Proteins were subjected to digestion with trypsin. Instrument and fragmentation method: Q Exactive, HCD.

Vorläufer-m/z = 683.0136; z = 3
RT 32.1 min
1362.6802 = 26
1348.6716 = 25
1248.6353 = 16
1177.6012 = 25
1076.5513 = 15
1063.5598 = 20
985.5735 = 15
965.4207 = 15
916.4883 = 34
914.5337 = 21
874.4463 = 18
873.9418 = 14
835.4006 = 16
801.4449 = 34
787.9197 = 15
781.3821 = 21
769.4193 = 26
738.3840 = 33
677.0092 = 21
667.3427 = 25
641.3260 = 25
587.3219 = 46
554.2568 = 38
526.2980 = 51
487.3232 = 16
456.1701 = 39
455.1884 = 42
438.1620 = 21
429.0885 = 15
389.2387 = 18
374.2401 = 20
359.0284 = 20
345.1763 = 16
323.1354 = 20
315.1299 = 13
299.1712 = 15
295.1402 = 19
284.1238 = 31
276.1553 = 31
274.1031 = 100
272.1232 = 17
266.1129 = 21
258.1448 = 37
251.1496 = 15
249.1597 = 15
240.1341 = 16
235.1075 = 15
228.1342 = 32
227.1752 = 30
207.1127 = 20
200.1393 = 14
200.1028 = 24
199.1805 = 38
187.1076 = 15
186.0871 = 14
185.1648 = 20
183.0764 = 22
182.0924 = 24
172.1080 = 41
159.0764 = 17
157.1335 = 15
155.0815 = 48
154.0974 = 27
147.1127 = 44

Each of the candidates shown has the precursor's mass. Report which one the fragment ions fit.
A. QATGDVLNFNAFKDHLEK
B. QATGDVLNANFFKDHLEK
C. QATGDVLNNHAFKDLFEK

Which one? B, QATGDVLNANFFKDHLEK.

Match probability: 99%
Peak assignments: y1 (147.1127); int TG (159.0764); a2 (172.1080); b2-H2O (182.0924); b2-NH3 (183.0764); int NA (186.0871); b2 (200.1028); int LN-CO (200.1393); int LN (228.1342); int HL (251.1496); y2-H2O (258.1448); int GDV (272.1232); int TGD (274.1031); y2 (276.1553); b3-NH3 (284.1238); int LNA (299.1712); y3 (389.2387); b5-H2O (455.1884); b5-NH3 (456.1701); y4 (526.2980); b6-H2O (554.2568); y5 (641.3260); b7-H2O (667.3427); prec-H2O 3+ (677.0092); y12 2+ (738.3840); y6 (769.4193); b8-H2O (781.3821); y13 2+ (787.9197); y15 2+ (873.9418); y15 2+ isotope (874.4463); y7 (916.4883); y8 (1063.5598); y9 (1177.6012); y10 (1248.6353); y11 (1362.6802)
Probably mixed in: EYAKDTEQVALDQAINIK (3+), giving y3 (374.2401); y4 (487.3232); y7 (801.4449); y8 (914.5337); b8 (965.4207); y9 (985.5735)